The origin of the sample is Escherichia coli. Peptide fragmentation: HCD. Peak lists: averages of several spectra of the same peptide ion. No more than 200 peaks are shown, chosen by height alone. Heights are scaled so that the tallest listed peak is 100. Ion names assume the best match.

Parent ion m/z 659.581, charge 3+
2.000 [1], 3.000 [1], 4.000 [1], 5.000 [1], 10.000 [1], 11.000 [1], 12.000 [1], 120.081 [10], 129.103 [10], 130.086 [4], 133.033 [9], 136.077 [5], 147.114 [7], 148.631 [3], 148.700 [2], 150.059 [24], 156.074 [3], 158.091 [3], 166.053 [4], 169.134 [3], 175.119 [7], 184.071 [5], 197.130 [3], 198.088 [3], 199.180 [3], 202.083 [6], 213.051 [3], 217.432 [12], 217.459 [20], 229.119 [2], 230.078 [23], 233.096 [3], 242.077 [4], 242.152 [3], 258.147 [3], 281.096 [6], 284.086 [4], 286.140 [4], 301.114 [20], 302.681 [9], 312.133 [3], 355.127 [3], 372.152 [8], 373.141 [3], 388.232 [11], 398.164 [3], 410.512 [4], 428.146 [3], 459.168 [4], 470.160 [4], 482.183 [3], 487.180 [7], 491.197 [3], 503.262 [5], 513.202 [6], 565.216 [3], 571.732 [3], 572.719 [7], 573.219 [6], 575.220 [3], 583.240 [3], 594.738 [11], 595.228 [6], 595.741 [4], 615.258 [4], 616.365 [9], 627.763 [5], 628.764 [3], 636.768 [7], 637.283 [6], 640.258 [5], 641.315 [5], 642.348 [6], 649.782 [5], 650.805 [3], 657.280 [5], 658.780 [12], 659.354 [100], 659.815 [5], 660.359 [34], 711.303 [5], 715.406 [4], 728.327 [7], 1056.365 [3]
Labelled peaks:
150.059 y1 +M
281.096 y2 +M
230.078 b2 +ND
301.114 b3 +A
372.152 b4 +A
487.180 b5 +D
657.280 b7 +LG
728.327 b8 +A
213.051 b2-17
284.086 b3-17
355.127 b4-17
470.160 b5-17
583.240 b6-17
640.258 b7-17
711.303 b8-17
202.083 a2
242.152 internal LGA
286.140 internal DLG
373.141 internal DAAD
Top hit: NDAADLGAAGGM[Oxidation]GGM[Oxidation]GGM[Oxidation]GGMM - moderate; NDAADLGAAGGM[Oxidation]GGM[Oxidation]GGMGGM[Oxidation]M - very weak; NDAADLGAAGGM[Oxidation]GGMGGM[Oxidation]GGM[Oxidation]M - very weak; NDAADLGAAGGMGGM[Oxidation]GGM[Oxidation]GGM[Oxidation]M - very weak
Too few site-determining ions to place the modification firmly.